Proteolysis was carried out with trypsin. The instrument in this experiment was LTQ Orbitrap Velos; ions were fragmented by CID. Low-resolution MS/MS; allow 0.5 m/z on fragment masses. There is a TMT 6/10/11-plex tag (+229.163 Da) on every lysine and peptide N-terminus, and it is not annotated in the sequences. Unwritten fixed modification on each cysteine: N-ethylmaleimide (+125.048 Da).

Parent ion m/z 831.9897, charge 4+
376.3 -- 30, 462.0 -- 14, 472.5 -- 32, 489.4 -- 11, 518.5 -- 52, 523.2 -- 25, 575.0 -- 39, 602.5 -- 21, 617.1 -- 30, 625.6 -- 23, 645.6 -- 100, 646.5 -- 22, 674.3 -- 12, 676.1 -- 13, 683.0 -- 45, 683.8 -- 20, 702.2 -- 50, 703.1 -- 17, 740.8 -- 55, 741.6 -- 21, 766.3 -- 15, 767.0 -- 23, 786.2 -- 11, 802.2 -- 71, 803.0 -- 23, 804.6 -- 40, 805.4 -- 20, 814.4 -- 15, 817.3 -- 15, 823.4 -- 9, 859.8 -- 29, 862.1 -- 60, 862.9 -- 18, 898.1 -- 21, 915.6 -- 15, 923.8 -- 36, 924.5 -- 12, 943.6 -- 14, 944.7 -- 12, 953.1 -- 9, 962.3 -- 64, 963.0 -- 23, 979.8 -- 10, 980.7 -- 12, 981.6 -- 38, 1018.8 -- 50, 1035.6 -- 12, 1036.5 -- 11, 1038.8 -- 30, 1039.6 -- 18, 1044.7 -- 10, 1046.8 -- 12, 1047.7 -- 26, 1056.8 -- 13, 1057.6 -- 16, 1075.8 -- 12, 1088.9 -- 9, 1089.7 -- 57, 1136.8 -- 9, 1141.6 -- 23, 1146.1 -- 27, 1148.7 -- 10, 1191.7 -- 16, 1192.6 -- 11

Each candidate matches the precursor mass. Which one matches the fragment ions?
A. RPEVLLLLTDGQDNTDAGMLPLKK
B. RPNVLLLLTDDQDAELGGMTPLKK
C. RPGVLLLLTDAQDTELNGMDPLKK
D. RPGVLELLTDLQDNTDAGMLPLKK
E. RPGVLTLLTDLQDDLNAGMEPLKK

B, sequence RPNVLLLLTDDQDAELGGMTPLKK. Per candidate, the matched b and y ions number 9 for A, 31 for B, 9 for C, 9 for D and 6 for E.

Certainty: 99%
Fragment annotation: 645.6: y8(2+), 802.2: y18(3+) or y11(2+), 962.3: b15(2+), 862.1: b13(2+), 740.8: b11(2+), 518.5: b7(2+), 702.2: y9(2+), 1018.8: b16(2+), 683.0: b10(2+), 804.6: b12(2+), 575.0: b8(2+), 923.8: y13(2+), 472.5: y4(2+), 376.3: y1, 859.8: y12(2+), 1146.1: y17(2+), 625.6: b9(2+), 1191.7: b20(2+), 943.6: y4, 462.0: b6(2+), 1035.6: b7, 1075.8: b18(2+), 1044.7: y5, 1148.7: b8, 1088.9: y16(2+)